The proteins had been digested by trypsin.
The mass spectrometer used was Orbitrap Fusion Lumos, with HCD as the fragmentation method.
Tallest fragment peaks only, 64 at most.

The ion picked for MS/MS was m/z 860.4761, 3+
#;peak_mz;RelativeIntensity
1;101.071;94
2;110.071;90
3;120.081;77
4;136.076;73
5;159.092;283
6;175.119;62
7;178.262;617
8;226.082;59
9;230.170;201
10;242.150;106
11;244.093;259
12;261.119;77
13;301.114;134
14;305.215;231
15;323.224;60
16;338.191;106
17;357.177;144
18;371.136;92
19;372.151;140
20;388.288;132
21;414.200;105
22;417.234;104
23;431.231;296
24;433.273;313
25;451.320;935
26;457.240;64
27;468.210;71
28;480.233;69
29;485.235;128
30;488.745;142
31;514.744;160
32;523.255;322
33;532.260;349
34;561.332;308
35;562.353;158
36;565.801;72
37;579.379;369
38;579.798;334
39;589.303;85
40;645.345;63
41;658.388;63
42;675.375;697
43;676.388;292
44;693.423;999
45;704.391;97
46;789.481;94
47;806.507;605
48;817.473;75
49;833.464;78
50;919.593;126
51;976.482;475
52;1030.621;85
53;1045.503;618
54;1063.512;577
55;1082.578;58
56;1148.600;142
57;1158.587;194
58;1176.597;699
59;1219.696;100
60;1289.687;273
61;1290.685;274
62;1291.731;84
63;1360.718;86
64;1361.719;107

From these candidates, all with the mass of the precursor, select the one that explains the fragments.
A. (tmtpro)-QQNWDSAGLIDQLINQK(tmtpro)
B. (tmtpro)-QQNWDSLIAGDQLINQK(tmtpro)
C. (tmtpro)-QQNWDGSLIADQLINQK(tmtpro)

The answer is B. Matching b and y ions: 10 for A, 14 for B and 9 for C.

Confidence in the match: very high
Assigned peaks:
* 101.071 = imm(Q)
* 159.092 = imm(W)
* 242.150 = internal QL
* 244.093 = internal DQ
* 301.114 = internal GDQ
* 305.215 = cleaved tag
* 357.177 = internal DQL
* 372.151 = internal AGDQ
* 414.200 = internal GDQL
* 433.273 = b1
* 451.320 = y1
* 561.332 = b2
* 562.353 = y2-NH3
* 579.379 = y2
* 675.375 = b3
* 693.423 = y3
* 789.481 = y4-NH3
* 806.507 = y4
* 919.593 = y5
* 976.482 = b5
* 1030.621 = y6-NH3
* 1045.503 = b6-H2O
* 1063.512 = b6
* 1148.600 = a7
* 1158.587 = b7-H2O
* 1176.597 = b7
* 1219.696 = y8
* 1289.687 = b8
* 1290.685 = b8 M+1
* 1360.718 = b9
* 1361.719 = b9 M+1